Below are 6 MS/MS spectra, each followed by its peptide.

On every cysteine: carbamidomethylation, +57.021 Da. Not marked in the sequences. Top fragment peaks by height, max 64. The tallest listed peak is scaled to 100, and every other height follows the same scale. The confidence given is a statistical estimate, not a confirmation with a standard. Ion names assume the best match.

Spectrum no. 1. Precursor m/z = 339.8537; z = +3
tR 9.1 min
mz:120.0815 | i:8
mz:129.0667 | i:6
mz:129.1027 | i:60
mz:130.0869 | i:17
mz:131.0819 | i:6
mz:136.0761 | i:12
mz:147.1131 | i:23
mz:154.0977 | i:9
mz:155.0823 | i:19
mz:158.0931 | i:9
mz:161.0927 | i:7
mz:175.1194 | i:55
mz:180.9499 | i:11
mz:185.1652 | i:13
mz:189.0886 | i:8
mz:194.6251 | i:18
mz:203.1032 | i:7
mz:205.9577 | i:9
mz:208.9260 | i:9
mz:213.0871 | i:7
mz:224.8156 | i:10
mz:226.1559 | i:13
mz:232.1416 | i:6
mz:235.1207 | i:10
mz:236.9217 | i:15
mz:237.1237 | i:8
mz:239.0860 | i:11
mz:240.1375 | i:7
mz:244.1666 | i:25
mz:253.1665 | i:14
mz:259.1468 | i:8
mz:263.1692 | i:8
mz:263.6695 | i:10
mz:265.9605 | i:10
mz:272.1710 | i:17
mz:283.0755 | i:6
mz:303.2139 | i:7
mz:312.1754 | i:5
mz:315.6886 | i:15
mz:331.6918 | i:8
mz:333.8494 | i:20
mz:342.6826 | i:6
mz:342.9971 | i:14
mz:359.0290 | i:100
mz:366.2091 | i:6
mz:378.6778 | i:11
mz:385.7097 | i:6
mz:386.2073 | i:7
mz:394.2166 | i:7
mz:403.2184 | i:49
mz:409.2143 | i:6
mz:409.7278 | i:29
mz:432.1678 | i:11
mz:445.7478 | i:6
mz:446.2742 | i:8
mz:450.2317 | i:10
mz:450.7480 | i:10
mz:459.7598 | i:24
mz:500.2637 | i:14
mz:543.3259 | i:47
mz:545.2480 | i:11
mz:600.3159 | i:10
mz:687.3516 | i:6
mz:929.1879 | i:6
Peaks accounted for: 175.1194 y1; 194.6251 y3++; 259.1468 y4++; 315.6886 y5++; 366.2091 y6++; 409.7278 y7++; 158.0931 y1-NH3; 500.2637 y4-NH3; 333.8494 p-H2O+++
First choice: QASTLEGRR - confident, 99%
Taxon: Homo sapiens

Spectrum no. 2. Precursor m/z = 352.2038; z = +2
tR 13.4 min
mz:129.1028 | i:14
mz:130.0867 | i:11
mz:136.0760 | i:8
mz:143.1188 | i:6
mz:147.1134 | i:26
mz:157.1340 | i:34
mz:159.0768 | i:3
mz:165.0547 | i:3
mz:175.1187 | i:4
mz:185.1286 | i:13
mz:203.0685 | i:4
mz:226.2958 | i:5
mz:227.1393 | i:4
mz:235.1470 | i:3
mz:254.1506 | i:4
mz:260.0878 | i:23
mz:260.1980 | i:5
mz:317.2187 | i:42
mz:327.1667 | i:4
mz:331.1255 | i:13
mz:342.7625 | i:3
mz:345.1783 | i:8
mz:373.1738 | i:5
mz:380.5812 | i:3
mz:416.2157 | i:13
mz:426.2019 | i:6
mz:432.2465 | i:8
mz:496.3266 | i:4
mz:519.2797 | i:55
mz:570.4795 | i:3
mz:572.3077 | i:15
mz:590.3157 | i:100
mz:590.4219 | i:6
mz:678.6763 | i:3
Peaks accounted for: 147.1134 y1; 260.1980 y2; 317.2187 y3; 432.2465 y4; 519.2797 y5; 590.3157 y6; 185.1286 b2; 129.1028 y1-H2O; 130.0867 y1-NH3; 572.3077 y6-H2O; 254.1506 b3-H2O; 426.2019 b5-H2O; 157.1340 a2; 159.0768 int AS; 203.0685 int SD; 260.0878 int SDG; 331.1255 int ASDG; 373.1738 int SDGL
First choice: IASDGLK - confident, 99%
Taxon: Homo sapiens

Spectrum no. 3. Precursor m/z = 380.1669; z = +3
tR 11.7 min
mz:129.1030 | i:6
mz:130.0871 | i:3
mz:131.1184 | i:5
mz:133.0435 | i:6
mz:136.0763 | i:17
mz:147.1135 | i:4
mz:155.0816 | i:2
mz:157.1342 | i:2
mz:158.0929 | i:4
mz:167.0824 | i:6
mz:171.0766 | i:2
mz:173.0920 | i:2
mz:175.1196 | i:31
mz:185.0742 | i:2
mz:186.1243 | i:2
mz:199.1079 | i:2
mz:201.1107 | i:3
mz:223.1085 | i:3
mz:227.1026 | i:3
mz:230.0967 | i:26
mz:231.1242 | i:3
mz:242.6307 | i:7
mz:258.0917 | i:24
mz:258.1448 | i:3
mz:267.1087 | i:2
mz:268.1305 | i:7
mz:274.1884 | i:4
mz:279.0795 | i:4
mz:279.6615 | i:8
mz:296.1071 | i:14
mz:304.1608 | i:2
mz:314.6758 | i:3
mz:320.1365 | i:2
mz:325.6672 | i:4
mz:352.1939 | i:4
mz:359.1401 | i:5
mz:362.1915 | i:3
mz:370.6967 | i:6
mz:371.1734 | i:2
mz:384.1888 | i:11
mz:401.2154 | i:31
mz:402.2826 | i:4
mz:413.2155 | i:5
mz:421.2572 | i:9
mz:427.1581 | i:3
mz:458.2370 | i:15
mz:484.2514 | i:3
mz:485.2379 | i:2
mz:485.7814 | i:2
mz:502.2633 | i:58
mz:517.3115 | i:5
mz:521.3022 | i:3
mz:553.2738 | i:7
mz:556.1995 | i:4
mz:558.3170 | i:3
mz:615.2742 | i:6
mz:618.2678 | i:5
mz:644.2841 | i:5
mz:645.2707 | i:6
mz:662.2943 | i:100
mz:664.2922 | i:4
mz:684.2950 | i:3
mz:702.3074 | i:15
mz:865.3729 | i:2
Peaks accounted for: 147.1135 y1; 413.2155 y3; 615.2742 y5; 702.3074 y6; 865.3729 y7; 129.1030 y1-H2O; 130.0871 y1-NH3; 258.1448 y2-H2O; 684.2950 y6-H2O; 133.0435 imm(C(cam)); 136.0763 imm(Y)
First choice: LCYSSDHEK - fairly confident, 90%
Taxon: Homo sapiens

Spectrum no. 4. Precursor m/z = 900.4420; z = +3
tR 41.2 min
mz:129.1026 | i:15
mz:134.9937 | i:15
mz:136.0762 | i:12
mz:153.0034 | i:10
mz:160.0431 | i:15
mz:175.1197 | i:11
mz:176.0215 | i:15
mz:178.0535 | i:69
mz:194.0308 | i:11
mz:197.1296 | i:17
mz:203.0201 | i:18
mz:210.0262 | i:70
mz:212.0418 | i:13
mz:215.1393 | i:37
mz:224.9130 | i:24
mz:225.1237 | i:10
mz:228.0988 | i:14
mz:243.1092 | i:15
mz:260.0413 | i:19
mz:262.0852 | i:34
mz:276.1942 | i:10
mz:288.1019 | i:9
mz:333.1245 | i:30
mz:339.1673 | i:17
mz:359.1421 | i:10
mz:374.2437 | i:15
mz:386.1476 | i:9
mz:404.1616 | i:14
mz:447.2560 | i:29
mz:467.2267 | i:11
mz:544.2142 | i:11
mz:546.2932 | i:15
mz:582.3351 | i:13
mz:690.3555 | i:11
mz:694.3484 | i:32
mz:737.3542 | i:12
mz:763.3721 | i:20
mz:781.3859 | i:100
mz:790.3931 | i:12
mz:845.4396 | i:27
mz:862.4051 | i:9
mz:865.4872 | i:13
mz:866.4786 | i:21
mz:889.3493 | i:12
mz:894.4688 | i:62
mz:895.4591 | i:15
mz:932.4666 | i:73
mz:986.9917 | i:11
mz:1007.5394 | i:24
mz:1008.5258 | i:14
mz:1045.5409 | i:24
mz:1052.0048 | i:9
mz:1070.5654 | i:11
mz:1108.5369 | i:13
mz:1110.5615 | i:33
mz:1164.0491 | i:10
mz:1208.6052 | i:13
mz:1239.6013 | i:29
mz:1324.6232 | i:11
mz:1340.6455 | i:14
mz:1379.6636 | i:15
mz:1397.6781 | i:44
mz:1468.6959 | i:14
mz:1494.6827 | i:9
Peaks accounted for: 374.2437 y3; 546.2932 y5; 845.4396 y8; 932.4666 y9; 1045.5409 y10; 1208.6052 y11; 986.9917 y17++; 129.1026 y1-H2O; 225.1237 b2-H2O; 339.1673 b3-H2O; 467.2267 b4-H2O; 737.3542 b12-H2O++; 215.1393 a2; 136.0762 imm(Y)
First choice: ELNQLEDKYDKDYLSGELGDNLK - fairly confident, 90%
Taxon: Homo sapiens

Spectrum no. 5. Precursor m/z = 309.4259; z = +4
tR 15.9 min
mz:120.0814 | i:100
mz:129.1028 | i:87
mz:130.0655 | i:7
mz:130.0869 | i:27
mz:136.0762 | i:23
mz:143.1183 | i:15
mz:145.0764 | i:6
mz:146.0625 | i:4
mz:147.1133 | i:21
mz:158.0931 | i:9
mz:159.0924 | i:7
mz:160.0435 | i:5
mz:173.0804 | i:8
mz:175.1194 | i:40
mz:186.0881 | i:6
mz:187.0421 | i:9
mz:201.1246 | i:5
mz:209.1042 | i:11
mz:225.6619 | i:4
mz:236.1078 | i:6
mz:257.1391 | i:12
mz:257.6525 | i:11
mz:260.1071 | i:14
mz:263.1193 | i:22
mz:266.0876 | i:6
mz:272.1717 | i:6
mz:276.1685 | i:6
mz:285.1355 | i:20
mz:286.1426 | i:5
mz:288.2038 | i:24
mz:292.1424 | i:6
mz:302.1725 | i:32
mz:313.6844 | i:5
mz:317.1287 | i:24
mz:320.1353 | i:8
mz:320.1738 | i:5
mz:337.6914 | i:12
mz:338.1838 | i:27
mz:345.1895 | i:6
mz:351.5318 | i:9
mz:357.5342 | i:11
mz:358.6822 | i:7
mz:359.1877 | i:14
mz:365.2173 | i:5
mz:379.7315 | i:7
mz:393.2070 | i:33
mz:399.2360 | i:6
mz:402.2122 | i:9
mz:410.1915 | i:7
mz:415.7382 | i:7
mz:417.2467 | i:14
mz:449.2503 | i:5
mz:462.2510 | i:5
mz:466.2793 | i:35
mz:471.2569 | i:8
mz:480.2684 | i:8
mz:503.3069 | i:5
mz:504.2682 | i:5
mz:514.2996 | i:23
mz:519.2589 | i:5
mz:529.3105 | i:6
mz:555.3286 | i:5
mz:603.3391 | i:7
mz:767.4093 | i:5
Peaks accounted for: 147.1133 y1; 365.2173 y6++; 415.7382 y7++; 480.2684 y8++; 276.1685 b2; 129.1028 y1-H2O; 130.0869 y1-NH3; 471.2569 y8-H2O++; 120.0814 imm(F)
First choice: FKETERPSIK - fairly confident, 90%
Taxon: Homo sapiens

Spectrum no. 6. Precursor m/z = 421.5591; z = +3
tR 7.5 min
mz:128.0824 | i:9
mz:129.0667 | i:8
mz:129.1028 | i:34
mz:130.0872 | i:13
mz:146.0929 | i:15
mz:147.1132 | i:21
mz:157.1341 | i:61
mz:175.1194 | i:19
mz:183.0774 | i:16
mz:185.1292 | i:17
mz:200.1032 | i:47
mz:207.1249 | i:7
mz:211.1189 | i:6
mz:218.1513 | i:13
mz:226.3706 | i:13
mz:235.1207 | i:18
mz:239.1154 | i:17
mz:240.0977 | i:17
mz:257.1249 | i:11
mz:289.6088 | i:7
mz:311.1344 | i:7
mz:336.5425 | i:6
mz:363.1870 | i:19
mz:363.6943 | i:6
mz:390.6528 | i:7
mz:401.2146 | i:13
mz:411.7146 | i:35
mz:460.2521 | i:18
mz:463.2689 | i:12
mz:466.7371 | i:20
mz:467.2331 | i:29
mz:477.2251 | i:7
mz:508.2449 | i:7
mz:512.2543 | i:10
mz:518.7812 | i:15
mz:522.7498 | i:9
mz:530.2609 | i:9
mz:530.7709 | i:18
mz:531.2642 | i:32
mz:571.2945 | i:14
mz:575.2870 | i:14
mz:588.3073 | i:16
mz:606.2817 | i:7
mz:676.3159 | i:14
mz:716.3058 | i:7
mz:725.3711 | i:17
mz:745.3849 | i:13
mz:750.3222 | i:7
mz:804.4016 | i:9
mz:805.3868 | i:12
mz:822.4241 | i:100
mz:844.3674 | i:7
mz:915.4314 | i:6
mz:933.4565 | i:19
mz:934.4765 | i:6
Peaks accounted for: 147.1132 y1; 218.1513 y2; 460.2521 y4; 588.3073 y5; 725.3711 y6; 363.1870 y6++; 822.4241 y7; 411.7146 y7++; 575.2870 y10++; 185.1292 b2; 129.1028 y1-H2O; 130.0872 y1-NH3; 805.3868 y7-NH3; 933.4565 y8-NH3; 467.2331 y8-NH3++; 531.2642 y9-NH3++; 157.1341 a2; 200.1032 int AQ; 207.1249 int PH-CO; 235.1207 int PH; 257.1249 int QQ; 477.2251 int PHQN; 676.3159 int PHQNQA
First choice: LAQQPHQNQAK - confident, 99%
Taxon: Homo sapiens

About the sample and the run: The specimen is from Homo sapiens. Experimental condition: material: conditioned medium; extract: GFP-trap immunoprecipitation after DTBP cross-linking. Proteolysis: trypsin. These are HCD spectra acquired on Q Exactive HF.